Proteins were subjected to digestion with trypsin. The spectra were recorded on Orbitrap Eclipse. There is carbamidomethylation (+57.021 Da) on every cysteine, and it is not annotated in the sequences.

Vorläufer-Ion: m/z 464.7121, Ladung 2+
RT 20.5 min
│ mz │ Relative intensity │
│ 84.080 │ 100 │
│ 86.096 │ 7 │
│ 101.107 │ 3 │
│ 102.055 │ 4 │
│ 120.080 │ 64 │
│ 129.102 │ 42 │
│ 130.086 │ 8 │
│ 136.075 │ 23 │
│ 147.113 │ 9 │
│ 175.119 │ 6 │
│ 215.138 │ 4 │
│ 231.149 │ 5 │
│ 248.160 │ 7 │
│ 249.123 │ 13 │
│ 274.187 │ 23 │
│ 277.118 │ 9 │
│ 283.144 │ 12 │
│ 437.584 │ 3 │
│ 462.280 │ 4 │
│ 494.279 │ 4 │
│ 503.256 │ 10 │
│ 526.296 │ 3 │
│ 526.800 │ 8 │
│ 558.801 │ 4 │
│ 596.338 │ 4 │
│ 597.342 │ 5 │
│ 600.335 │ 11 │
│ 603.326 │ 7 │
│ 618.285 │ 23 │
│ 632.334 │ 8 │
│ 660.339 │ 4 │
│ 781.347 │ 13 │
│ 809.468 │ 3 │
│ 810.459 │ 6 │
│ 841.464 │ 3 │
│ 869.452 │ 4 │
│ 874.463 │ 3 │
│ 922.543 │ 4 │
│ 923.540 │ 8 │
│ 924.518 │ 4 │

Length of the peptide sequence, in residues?
Residues: 7.

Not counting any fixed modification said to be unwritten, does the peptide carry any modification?
Modifications to report: none.

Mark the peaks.
175.119	y1
274.187	y2
503.256	y4
618.285	y5
781.347	y6
283.144	a2
120.080	immonium F
136.075	immonium Y

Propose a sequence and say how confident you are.
FYDNDVR
Probability: 99%